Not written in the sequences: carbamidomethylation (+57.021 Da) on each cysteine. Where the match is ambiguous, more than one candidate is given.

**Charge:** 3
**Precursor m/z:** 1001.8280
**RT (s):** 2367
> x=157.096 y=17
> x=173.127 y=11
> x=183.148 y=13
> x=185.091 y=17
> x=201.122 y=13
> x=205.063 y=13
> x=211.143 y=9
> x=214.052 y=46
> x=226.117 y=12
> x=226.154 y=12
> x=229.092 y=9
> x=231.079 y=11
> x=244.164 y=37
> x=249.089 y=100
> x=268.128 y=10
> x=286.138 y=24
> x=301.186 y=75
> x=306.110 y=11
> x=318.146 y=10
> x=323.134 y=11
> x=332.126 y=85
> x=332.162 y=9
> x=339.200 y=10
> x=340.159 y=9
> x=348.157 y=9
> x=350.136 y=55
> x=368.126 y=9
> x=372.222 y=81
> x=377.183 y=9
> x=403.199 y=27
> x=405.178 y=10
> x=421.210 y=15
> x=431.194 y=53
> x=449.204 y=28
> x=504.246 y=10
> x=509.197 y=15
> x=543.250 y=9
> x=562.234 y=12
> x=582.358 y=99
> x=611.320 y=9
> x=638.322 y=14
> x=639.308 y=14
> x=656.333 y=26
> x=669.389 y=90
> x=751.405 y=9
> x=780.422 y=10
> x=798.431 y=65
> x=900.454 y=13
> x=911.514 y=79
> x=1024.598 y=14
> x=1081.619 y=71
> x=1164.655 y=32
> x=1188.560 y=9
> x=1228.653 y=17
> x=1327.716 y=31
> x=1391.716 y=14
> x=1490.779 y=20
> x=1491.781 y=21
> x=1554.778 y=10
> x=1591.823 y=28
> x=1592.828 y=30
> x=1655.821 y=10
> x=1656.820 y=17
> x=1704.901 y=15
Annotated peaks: y2 at 244.164; y3 at 301.186; y4 at 372.222; y6 at 582.358; y7 at 669.389; y8 at 798.431; y9 at 911.514; y10 at 1024.598; y11 at 1081.619; y12 at 1228.653; y13 at 1391.716; y14 at 1554.778; y15 at 1655.821; b2 at 249.089; b3 at 350.136; b4 at 449.204; y2-H2O at 226.154; y8-H2O at 780.422; y12-CH4SO at 1164.655; y13-CH4SO at 1327.716; y14-CH4SO at 1490.779; y15-CH4SO at 1591.823; y16-CH4SO at 1704.901; b2-CH4SO at 185.091; b2-H2O at 231.079; b3-CH4SO at 286.138; b3-H2O at 332.126; b4-H2O at 431.194; b5-H2O at 562.234; a4 at 421.210; int TV-CO at 173.127; int PI-CO at 183.148; int TV at 201.122; int M[Oxidation]G at 205.063; int PI at 211.143; int AGP at 226.117; int NN at 229.092; int M[Oxidation]GL at 318.146; int TVM at 332.162; int PIAG at 339.200; int M[Oxidation]TV at 348.157; int YM[Oxidation]G at 368.126; y14-CH4SO 13C at 1491.781; y15-CH4SO 13C at 1592.828; y15 13C at 1656.820
Top candidate: TM[Oxidation]TVMLGENNKLTYYM[Oxidation]GLLESPIAGPK
Estimated confidence: very strong
Other possibilities: nothing close
PTMs: oxidation on M2 and oxidation on M16
Theoretical neutral mass: 3002.4803 Da
Precursor mass error: -6.0 ppm
Share of listed intensity explained: 84%
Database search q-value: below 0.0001
From protein: Biopolymer transporter ExbD (Fjoh_0491, A5FMP2)
Protein positions: 77-103
Taxon: Flavobacterium johnsoniae
Precursor neutral mass: 3002.462 Da

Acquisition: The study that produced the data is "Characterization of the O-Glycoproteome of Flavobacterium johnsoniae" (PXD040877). The sample was sourced from Flavobacterium johnsoniae UW101. Recorded for this sample: strain: UW101; material: soluble fraction; extract: SDS-PAGE gel bands, trypsin digest. The proteins underwent trypsin digestion. Spectrometer: Orbitrap Fusion Lumos.